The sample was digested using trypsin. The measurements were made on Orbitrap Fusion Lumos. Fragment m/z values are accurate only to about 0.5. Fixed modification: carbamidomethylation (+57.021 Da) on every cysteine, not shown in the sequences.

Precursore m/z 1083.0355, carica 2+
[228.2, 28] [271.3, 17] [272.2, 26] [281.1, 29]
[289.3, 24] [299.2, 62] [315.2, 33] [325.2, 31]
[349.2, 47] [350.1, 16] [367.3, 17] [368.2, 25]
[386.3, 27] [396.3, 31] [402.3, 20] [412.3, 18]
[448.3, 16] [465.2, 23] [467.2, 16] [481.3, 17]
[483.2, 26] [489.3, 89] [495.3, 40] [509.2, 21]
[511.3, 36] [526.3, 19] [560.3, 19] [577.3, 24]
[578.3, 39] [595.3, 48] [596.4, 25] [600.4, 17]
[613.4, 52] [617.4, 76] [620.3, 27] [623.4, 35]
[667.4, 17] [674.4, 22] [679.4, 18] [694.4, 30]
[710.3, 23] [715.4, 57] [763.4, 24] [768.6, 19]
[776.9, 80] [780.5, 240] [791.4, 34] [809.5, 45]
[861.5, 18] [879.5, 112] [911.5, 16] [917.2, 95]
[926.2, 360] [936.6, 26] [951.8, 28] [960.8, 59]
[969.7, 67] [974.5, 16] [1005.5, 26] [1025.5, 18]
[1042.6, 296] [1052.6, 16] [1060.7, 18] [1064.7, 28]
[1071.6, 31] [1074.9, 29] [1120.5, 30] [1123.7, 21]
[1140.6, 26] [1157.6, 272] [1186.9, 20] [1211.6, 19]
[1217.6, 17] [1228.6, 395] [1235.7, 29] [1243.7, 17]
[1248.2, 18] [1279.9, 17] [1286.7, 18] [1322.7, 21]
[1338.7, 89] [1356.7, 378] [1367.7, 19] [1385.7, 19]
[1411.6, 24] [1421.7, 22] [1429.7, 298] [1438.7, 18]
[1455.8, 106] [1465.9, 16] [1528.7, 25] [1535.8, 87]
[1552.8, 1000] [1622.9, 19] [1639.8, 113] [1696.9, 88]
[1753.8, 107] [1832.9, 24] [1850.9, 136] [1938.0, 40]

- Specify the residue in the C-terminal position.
  Arginine, R.

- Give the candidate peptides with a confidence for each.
  #1 INSPGGSPVQADYVYQSINR	near certain, 99%

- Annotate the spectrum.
  289.3 y2, 402.3 y3, 489.3 y4, 617.4 y5, 780.5 y6, 879.5 y7, 1042.6 y8, 1157.6 y9, 1228.6 y10, 1356.7 y11, 1455.8 y12, 1552.8 y13, 776.9 y13(2+), 1639.8 y14, 1696.9 y15, 1753.8 y16, 1850.9 y17, 926.2 y17(2+), 1938.0 y18, 969.7 y18(2+), 228.2 b2, 315.2 b3, 412.3 b4, 526.3 b6, 613.4 b7, 710.3 b8, 809.5 b9, 1123.7 b12, 1385.7 b14, 272.2 y2-NH3, 763.4 y6-NH3, 1140.6 y9-NH3, 1338.7 y11-H2O, 1535.8 y13-NH3, 1832.9 y17-H2O, 917.2 y17-H2O(2+), 509.2 b6-NH3, 595.3 b7-H2O, 791.4 b9-H2O, 1367.7 b14-H2O

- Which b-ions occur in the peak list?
  b2, b3, b4, b6, b7, b8, b9, b12 and b14.

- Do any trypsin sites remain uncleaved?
  None were missed.

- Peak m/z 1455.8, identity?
  m/z 1455.8 is identified as y12, representing the last 12 residues (VQADYVYQSINR), charge 1+.